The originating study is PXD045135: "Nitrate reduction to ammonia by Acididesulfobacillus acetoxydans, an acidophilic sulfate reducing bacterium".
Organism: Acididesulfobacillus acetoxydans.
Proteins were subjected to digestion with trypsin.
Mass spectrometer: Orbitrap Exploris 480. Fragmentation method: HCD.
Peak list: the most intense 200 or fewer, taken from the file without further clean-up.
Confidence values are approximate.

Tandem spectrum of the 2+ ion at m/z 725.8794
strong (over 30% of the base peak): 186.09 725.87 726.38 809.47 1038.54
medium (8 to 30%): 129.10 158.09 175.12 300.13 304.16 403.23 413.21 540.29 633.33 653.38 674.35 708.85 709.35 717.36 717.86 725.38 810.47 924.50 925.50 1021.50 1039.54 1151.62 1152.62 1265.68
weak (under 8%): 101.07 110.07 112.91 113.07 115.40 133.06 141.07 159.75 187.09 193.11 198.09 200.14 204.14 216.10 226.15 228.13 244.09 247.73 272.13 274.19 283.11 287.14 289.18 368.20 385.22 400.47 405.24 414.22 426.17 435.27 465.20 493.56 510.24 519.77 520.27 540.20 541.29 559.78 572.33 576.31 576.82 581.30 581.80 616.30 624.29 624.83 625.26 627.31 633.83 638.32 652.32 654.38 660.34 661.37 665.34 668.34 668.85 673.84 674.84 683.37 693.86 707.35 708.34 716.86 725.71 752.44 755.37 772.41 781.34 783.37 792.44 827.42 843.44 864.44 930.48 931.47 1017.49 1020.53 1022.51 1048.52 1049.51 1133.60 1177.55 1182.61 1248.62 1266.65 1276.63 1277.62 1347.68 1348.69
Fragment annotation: 175.12 (y1), 304.16 (y2), 403.23 (y3), 540.29 (y4), 653.38 (y5), 752.44 (y6), 809.47 (y7), 405.24 (y7^2), 924.50 (y8), 1038.54 (y9), 519.77 (y9^2), 1151.62 (y10), 576.31 (y10^2), 1265.68 (y11), 633.33 (y11^2), 668.85 (y12^2), 186.09 (b2), 300.13 (b3), 413.21 (b4), 1048.52 (b10), 1276.63 (b12), 287.14 (y2-17), 385.22 (y3-18), 792.44 (y7-17), 1020.53 (y9-18), 1021.50 (y9-17), 1133.60 (y10-18), 1248.62 (y11-17), 624.83 (y11-17^2), 660.34 (y12-17^2), 283.11 (b3-17), 510.24 (b5-17), 625.26 (b6-17), 781.34 (b8-17), 158.09 (a2), 272.13 (a3), 716.86 (p-18^2), 717.36 (p-17^2), 725.87 (p^2), 200.14 (int(NL-28)), 228.13 (int(NL)), 110.07 (Imm-H), 187.09 (b2 13C), 414.22 (b4 13C), 520.27 (y9^2 13C), 541.29 (y4 13C), 576.82 (y10^2 13C), 654.38 (y5 13C), 717.86 (p-17^2 13C), 726.38 (p^2 13C), 810.47 (y7 13C), 925.50 (y8 13C), 1022.51 (y9-17 13C), 1039.54 (y9 13C), 1152.62 (y10 13C)
Peptide: NANLNDGVLHVER
Confidence: 99%
Alternative assignments: none
Mods: none
Formula: C60H99N21O21
Calculated monoisotopic mass: 1449.7324 Da
Precursor mass error: +8.1 ppm
Matched intensity: 73%
Backbone bonds with an ion: 12 of 12
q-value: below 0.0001
Protein match: Integrase (DEACI_0319, A0A8S0WQ76)
Organism: Acididesulfobacillus acetoxydans